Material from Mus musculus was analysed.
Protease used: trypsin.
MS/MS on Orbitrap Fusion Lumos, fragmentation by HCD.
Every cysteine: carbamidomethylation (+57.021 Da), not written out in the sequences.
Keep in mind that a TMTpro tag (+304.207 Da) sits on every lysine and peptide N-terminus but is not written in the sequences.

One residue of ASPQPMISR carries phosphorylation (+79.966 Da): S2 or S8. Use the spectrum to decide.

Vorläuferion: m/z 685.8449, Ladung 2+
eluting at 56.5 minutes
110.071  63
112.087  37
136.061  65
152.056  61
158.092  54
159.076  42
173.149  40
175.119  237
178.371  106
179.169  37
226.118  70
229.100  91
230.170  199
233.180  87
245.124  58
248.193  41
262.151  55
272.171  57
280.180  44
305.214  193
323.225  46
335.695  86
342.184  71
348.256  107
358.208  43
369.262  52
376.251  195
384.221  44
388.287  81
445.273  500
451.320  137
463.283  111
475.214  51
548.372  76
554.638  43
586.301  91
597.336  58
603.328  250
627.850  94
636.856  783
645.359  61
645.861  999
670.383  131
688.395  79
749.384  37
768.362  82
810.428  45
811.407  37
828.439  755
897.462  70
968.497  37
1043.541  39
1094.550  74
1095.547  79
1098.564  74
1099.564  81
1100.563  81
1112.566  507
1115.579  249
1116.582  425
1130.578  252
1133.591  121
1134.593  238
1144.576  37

Site = S2; peptide = AS[+79.9663]PQPMISR. The modification must be on S2, not on S8, to fit y5 at 603.328, b4 at 768.362 and y7 at 828.439.

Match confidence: 99%
Identified fragments: y1 (175.119) | y2 (262.151) | y5 (603.328) | y7 (828.439) | b1 (376.251) | b4 (768.362) | y1-NH3 (158.092) | y2-NH3 (245.124) | y3-NH3 (358.208) | y5-NH3 (586.301) | y7-H2O (810.428) | y7-NH3 (811.407) | y8-H3PO4 (897.462) | b2-H3PO4 (445.273) | b4-H3PO4 (670.383) | a1 (348.256) | precursor-H3PO4²⁺ (636.856) | internal PMI (342.184) | imm(R-NH3) (112.087) | tag ion (305.214)